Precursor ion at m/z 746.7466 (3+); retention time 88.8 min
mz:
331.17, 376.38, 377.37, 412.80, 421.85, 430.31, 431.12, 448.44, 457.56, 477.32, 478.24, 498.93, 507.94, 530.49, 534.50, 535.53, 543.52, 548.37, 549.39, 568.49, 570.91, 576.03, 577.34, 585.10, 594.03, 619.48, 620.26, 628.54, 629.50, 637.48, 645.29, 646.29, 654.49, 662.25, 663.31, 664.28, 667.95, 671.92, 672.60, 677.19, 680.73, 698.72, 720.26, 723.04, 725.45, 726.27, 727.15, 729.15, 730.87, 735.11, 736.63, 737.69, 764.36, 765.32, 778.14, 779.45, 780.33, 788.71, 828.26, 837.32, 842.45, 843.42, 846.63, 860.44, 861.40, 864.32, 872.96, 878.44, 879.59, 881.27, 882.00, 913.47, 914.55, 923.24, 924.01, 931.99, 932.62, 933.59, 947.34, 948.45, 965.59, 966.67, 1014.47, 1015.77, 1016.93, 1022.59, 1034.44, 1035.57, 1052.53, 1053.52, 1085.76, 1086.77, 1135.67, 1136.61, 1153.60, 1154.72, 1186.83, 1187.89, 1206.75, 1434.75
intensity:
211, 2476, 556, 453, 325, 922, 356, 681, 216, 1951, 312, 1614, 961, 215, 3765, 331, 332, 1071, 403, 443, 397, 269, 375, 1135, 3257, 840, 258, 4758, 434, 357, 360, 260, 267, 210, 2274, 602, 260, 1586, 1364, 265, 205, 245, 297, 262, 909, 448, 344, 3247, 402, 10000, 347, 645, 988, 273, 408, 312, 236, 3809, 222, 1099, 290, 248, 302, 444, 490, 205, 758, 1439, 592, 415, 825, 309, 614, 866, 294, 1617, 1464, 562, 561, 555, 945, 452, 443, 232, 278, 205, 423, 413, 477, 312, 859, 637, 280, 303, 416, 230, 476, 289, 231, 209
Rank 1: (tmt)-TVPTLTATATSSNTDATK(tmt)
ID confidence: 0.99
Modified residues: a TMT 6/10/11-plex tag on the N-terminus and a TMT 6/10/11-plex tag on K18
Share of listed intensity explained: 55%
Bonds covered: 14 of 17
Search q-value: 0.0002
What each peak is:
  331.17 b1
  376.38 y1
  377.37 y1 M+1
  430.31 b2
  431.12 b2 M+1
  477.32 y2
  478.24 y2 M+1
  507.94 b8++
  534.50 b9-H2O++
  548.37 y3
  549.39 y3 M+1
  577.34 y9++
  585.10 b10-H2O++
  594.03 b10++
  628.54 b4 or b11-H2O++
  663.31 y4 or y11++
  671.92 b12-H2O++
  729.15 b13-H2O++
  764.36 y5
  765.32 y5 M+1
  788.71 b14++
  842.45 b6
  860.44 y6-H2O
  878.44 y6
  879.59 y6 M+1
  913.47 b7
  923.24 b17-H2O++
  931.99 b17++
  965.59 y7
  966.67 y7 M+1
  1014.47 b8
  1052.53 y8
  1053.52 y8 M+1
  1085.76 b9
  1086.77 b9 M+1
  1153.60 y9
  1154.72 y9 M+1
  1186.83 b10
  1187.89 b10 M+1

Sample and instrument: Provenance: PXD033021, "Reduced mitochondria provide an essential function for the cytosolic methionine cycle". Sample source (organism): Paratrimastix pyriformis. Conditions of this sample: material: cells; tmt channels: differential centrifugation subcellular fractions (LOPIT). The digest was prepared with trypsin. Acquisition details: instrument Orbitrap Fusion, fragmentation CID. The fragment scans are low resolution (about ±0.5 m/z).